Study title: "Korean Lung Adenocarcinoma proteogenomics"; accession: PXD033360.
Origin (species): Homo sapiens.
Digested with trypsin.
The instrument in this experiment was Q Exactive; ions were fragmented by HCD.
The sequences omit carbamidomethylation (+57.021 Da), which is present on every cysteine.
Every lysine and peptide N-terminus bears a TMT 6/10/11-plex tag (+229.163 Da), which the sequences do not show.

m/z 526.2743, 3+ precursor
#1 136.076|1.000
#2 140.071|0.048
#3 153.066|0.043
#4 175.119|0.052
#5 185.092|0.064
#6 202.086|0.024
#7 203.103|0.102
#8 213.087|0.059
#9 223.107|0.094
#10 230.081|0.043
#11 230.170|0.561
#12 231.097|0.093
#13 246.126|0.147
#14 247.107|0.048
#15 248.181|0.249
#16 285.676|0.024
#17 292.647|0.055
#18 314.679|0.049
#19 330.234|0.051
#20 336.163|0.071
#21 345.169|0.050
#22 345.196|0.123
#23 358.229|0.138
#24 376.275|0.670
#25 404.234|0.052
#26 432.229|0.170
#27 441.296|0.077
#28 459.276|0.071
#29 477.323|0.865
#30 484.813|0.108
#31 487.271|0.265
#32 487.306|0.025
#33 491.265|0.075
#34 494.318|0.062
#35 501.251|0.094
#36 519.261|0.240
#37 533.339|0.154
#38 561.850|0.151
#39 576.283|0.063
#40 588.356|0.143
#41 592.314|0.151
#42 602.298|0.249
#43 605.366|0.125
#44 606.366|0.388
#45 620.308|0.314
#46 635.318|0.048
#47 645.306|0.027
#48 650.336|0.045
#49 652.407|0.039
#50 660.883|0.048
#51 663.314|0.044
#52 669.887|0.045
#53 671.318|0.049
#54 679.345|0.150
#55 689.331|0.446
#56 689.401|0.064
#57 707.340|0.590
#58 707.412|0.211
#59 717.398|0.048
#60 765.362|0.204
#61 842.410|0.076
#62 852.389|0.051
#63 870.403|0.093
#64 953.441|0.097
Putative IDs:
#1 DSSTSYTETK | 99%
PTMs: only the fixed ones
Monoisotopic mass: 1575.8034 Da
Backbone bonds with an ion: 9 of 9
Source protein: Apoptotic chromatin condensation inducer in the nucleus (ACIN1, Q9UKV3)
Location: 663-672
Organism: Homo sapiens
Observed mass: 1575.801 Da
Order not fixed by the main ion series: none
Fragment assignments: y1 376.275, y2 477.323, y3 606.366, y4 707.412, b1 345.196, b2 432.229, b3 519.261, b4 620.308, b5 707.340, b6 870.403, y3-H2O 588.356, y4-H2O 689.401, b3-H2O 501.251, b4-H2O 602.298, b5-H2O 689.331, b6-H2O 852.389, b7-H2O 953.441, a2 404.234, a3 491.265, a4 592.314, a5 679.345, a6 842.410, int. TE-CO 203.103, int. TE-H2O 213.087, int. TE 231.097, Y immonium 136.076, whole tag 230.170